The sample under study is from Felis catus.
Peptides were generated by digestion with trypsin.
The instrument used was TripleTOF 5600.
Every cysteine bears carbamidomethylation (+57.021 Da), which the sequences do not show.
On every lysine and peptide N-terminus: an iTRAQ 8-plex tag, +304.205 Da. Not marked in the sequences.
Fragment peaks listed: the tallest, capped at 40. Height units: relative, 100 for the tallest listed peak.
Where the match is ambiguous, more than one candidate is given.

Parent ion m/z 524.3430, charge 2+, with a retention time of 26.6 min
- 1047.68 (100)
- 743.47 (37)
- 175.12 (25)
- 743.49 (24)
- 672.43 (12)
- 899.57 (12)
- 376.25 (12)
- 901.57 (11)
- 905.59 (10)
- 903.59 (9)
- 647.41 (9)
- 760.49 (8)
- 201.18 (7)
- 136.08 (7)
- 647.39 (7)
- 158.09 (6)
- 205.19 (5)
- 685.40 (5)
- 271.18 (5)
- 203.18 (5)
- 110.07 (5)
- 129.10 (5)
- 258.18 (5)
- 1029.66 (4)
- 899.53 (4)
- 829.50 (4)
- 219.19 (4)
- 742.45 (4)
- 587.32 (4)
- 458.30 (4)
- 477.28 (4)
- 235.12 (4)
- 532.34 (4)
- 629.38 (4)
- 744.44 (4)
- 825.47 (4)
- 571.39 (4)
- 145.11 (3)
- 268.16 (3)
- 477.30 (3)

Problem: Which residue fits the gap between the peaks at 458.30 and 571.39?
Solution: Spacing 113.09 -> leucine or isoleucine (L/I), residue mass 113.08.

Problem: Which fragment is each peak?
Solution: {"175.12": "y1", "458.30": "y4", "571.39": "y5", "672.43": "y6", "376.25": "b1", "477.30": "b2", "647.41": "b4", "760.49": "b5", "158.09": "y1-17", "271.18": "y2-17", "1047.68": "parent"}

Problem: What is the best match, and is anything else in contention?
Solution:
1) ATIGLIR [99%]

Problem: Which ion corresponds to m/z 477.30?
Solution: m/z 477.30: b2, the first 2 residues (AT), charge 1+.

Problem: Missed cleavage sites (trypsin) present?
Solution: Zero missed sites.